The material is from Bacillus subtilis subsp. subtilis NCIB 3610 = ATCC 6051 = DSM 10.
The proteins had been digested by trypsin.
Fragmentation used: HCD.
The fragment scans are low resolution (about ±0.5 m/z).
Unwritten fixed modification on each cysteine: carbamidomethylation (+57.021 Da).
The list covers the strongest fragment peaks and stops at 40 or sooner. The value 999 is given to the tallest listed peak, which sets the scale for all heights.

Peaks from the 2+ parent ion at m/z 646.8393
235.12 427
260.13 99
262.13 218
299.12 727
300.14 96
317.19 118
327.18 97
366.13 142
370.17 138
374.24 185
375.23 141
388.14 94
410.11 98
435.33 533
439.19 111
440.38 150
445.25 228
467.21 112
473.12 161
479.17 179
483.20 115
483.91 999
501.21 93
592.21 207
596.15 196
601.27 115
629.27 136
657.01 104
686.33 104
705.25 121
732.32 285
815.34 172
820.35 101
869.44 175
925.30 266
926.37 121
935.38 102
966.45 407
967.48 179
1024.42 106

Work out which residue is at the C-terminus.
Residue: lysine (K).

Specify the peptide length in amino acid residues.
A total of 10 residues.

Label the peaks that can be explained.
262.13 = y2, 299.12 = a2, 327.18 = b2, 435.33 = y7²⁺, 483.91 = y8²⁺, 601.27 = y5, 732.32 = y6, 869.44 = y7, 966.45 = y8, 967.48 = y8+i

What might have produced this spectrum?
YYPHMLIIDK (99%)